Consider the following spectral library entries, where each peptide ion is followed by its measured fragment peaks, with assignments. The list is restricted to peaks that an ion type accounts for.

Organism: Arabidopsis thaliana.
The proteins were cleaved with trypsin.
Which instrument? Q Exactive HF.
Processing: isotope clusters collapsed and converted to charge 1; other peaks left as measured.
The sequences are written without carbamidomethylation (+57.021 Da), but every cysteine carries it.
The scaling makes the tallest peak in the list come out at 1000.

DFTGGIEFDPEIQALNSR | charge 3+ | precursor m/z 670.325
175.1189: 95 [y1]
199.1080: 92 [internal-PE-CO]
216.0973: 78 [internal-TGG]
227.1024: 239 [internal-PE]
228.1339: 65 [internal-LN]
235.1074: 459 [a2]
242.1492: 70 [internal-IQ]
262.1497: 66 [y2]
263.1021: 280 [b2]
340.1858: 66 [internal-PEI]
342.1296: 76 [internal-DPE]
364.1493: 83 [b3]
376.1931: 183 [y3]
460.1833: 57 [b5-H2O]
478.1917: 141 [b5]
489.2783: 392 [y4]
560.3149: 752 [y5]
563.2814: 88 [y10-NH3 2+]
573.2640: 66 [b6-H2O]
591.2758: 146 [b6]
688.3729: 1000 [y6]
702.3054: 119 [b7-H2O]
720.3167: 198 [b7]
801.4551: 835 [y7]
867.3772: 62 [b8]
913.4761: 76 [y8-NH3]
930.4952: 97 [y8]
964.3932: 66 [b9-H2O]
982.4116: 111 [b9]
1009.5339: 74 [y9-H2O]
1027.5513: 835 [y9]
1142.5811: 118 [y10]
1208.5016: 111 [b11]
Certainty: 99%

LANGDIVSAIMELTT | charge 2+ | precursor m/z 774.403
120.0659: 220 [y1]
157.1335: 217 [a2]
159.0766: 112 [internal-SA]
172.0713: 166 [internal-NG]
185.1286: 291 [b2]
203.1026: 571 [y2-H2O]
221.1130: 1000 [y2]
233.0952: 96 [internal-ME-CO]
245.1318: 86 [internal-IM]
261.0900: 708 [internal-ME]
272.1604: 142 [internal-SAI]
287.0985: 261 [internal-NGD]
316.1887: 82 [y3-H2O]
326.1709: 84 [internal-ELT-H2O]
344.1812: 102 [internal-ELT]
358.1345: 107 [internal-ANGD]
371.2314: 97 [internal-IVSA]
374.1745: 393 [internal-IME]
400.1809: 166 [internal-NGDI]
453.2050: 105 [b5-H2O]
454.1894: 198 [b5-NH3]
471.2183: 375 [b5]
475.2200: 180 [internal-MELT]
556.3120: 101 [a6]
567.2765: 165 [b6-NH3]
576.2687: 92 [y5-H2O]
584.3043: 221 [b6]
666.3488: 149 [b7-NH3]
683.3705: 178 [b7]
770.4029: 148 [b8]
823.4349: 163 [b9-H2O]
824.4203: 177 [b9-NH3]
841.4417: 455 [b9]
936.5087: 103 [b10-H2O]
937.5052: 128 [b10-NH3]
954.5252: 914 [b10]
1085.5642: 380 [b11]
1214.6024: 262 [b12]
Certainty: 99%

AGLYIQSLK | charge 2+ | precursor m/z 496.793
84.0813: 48 [imm. K-NH3]
86.0969: 1000 [imm. L/I]
101.0713: 101 [a2]
129.0661: 150 [b2]
129.1020: 107 [y1-H2O]
130.0862: 71 [y1-NH3]
136.0757: 563 [imm. Y]
143.1179: 85 [internal-GL-CO]
147.1127: 190 [y1]
171.1131: 33 [internal-GL]
173.1285: 18 [internal-SL-CO]
201.1230: 16 [internal-SL]
242.1496: 209 [b3]
249.1597: 174 [internal-LY-CO]
260.1959: 37 [y2]
277.1540: 84 [internal-LY]
329.1817: 17 [internal-IQS]
347.2283: 157 [y3]
377.2172: 38 [a4]
405.2151: 64 [b4]
457.2744: 36 [y4-H2O]
458.2611: 50 [y4-NH3]
475.2868: 148 [y4]
492.2408: 17 [internal-YIQS]
588.3708: 411 [y5]
751.4346: 602 [y6]
864.5172: 54 [y7]
Certainty: 99%

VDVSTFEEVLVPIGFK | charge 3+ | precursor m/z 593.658
129.1021: 21 [y1-H2O]
130.0863: 18 [y1-NH3]
147.1126: 38 [y1]
183.1492: 44 [internal-PI-CO]
185.1648: 73 [internal-VL-CO]
187.1078: 58 [a2]
201.1245: 27 [internal-EV-CO]
211.1441: 26 [internal-PI]
213.1600: 53 [internal-VL]
215.1028: 94 [b2]
229.1182: 21 [internal-EV]
241.0804: 23 [internal-EE-H2O]
249.1233: 24 [internal-TF]
259.0900: 59 [internal-EE]
268.1653: 47 [internal-PIG]
294.1804: 30 [y2]
314.1698: 32 [b3]
351.2025: 168 [y3]
378.1667: 18 [internal-TFE]
406.1591: 44 [internal-FEE]
415.2339: 44 [internal-PIGF]
464.2845: 40 [y4]
465.1994: 21 [internal-STFE]
484.2411: 40 [b5-H2O]
502.2491: 20 [b5]
561.3393: 1000 [y5]
631.3057: 23 [b6-H2O]
649.3159: 29 [b6]
660.4073: 330 [y6]
760.3490: 17 [b7-H2O]
773.4917: 378 [y7]
778.3607: 44 [b7]
872.5583: 101 [y8]
889.3845: 31 [b8-H2O]
907.4012: 139 [b8]
988.4582: 18 [b9-H2O]
1001.6002: 61 [y9]
1006.4709: 40 [b9]
1130.6425: 25 [y10]
Certainty: 99%

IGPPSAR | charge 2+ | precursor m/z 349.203
70.0658: 215 [imm. P]
86.0969: 498 [imm. L/I]
127.0868: 47 [internal-GP-CO]
143.1178: 31 [a2]
155.0813: 49 [internal-GP]
171.1127: 74 [b2]
175.1190: 26 [y1]
215.6239: 55 [y4 2+]
333.1862: 19 [y3]
430.2407: 312 [y4]
527.2933: 1000 [y5]
584.3145: 252 [y6]
Certainty: 99%

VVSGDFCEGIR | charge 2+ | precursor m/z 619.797
86.0970: 171 [imm. L/I]
120.0809: 75 [imm. F]
145.0609: 21 [internal-SG]
171.1491: 654 [a2]
175.1189: 92 [y1]
187.1079: 38 [internal-VS]
199.1440: 294 [b2]
260.0884: 42 [internal-SGD]
286.1768: 35 [b3]
345.2243: 60 [y3]
407.1564: 21 [internal-SGDF]
474.2700: 29 [y4]
520.7271: 27 [y9 2+]
634.2979: 84 [y5]
781.3665: 146 [y6]
896.3952: 65 [y7]
953.4111: 126 [y8]
1040.4456: 1000 [y9]
1121.5114: 34 [y10-H2O]
1139.5059: 59 [y10]
Certainty: 99%